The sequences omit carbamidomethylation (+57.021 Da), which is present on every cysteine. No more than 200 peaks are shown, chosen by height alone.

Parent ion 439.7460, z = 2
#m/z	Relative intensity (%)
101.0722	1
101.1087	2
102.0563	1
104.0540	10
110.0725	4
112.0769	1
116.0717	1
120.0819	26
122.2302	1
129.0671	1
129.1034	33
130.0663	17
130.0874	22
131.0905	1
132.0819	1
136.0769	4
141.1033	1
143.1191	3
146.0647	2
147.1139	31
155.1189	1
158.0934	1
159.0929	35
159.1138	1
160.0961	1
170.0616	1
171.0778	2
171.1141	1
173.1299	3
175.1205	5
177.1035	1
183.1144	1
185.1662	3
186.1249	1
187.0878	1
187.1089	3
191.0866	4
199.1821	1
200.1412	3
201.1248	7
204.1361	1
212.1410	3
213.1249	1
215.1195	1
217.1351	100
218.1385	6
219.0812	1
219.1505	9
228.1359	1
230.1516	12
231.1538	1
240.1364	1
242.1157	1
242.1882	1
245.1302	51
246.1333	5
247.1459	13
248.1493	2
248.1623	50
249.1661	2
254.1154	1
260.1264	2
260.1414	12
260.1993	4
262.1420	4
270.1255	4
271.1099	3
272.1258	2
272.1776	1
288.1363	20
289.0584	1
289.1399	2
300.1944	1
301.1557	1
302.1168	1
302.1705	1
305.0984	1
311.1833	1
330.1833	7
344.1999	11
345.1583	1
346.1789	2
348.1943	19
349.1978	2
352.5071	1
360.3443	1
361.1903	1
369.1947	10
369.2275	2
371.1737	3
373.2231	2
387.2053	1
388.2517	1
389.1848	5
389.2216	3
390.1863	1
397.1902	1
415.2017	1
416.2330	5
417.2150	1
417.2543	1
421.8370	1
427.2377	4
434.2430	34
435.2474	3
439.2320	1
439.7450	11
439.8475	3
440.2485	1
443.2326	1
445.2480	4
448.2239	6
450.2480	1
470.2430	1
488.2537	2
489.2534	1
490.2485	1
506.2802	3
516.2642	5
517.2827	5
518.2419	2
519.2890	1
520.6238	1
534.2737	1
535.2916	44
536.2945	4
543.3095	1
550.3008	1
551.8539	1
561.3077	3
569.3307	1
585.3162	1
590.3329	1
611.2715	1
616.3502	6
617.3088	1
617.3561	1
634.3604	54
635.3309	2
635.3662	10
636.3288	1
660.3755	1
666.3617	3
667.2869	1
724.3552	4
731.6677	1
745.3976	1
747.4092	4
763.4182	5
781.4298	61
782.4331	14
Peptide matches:
1. PFVTWTK 0.99
Formula: C44H63N9O10; Theoretical neutral mass: 877.4698 Da; Precursor mass error: +8.7 ppm; Intensity explained: 81%; Backbone bonds with an ion: 6 of 6; Source protein: Matrix-remodeling-associated protein 5 (MXRA5, Q9NR99); Precursor neutral mass: 877.477 Da; Residues the ladder does not order: none
Peak annotations: 101.1087 -> immonium K | 120.0819 -> immonium F | 129.1034 -> y1-H2O+ | 130.0874 -> y1-NH3+ | 131.0905 -> y1-NH3+ isotope | 147.1139 -> y1+ | 159.0929 -> immonium W | 160.0961 -> immonium W isotope | 173.1299 -> VT-CO internal | 183.1144 -> VT-H2O internal | 201.1248 -> VT internal | 217.1351 -> a2+ | 218.1385 -> a2+ isotope | 219.1505 -> FV-CO internal | 230.1516 -> y2-H2O+ | 231.1538 -> y2-H2O+ isotope | 245.1302 -> b2+ | 246.1333 -> b2+ isotope | 247.1459 -> FV internal | 248.1493 -> FV internal isotope | 248.1623 -> y2+ | 249.1661 -> y2+ isotope | 260.1414 -> TW-CO internal | 270.1255 -> TW-H2O internal | 288.1363 -> TW internal | 289.1399 -> TW internal isotope | 330.1833 -> FVT-H2O internal | 344.1999 -> b3+ | 348.1943 -> FVT internal | 349.1978 -> FVT internal isotope | 369.1947 -> VTW-H2O internal | 371.1737 -> TWT-H2O internal | 387.2053 -> VTW internal | 389.1848 -> TWT internal | 390.1863 -> TWT internal isotope | 416.2330 -> y3-H2O+ | 417.2150 -> y3-NH3+ | 417.2543 -> a4+ | 427.2377 -> b4-H2O+ | 434.2430 -> y3+ | 435.2474 -> y3+ isotope | 439.7450 -> p++ | 440.2485 -> p++ isotope | 445.2480 -> b4+ | 488.2537 -> VTWT internal | 489.2534 -> VTWT internal isotope | 517.2827 -> y4-H2O+ | 534.2737 -> FVTW internal | 535.2916 -> y4+ | 536.2945 -> y4+ isotope | 616.3502 -> y5-H2O+ | 617.3561 -> y5-H2O+ isotope | 634.3604 -> y5+ | 635.3662 -> y5+ isotope | 763.4182 -> y6-H2O+ | 781.4298 -> y6+ | 782.4331 -> y6+ isotope

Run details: Origin (species): Homo sapiens. Sample details: material: cell-derived extracellular matrix. The proteins were cleaved with trypsin. Fragmentation technique: HCD.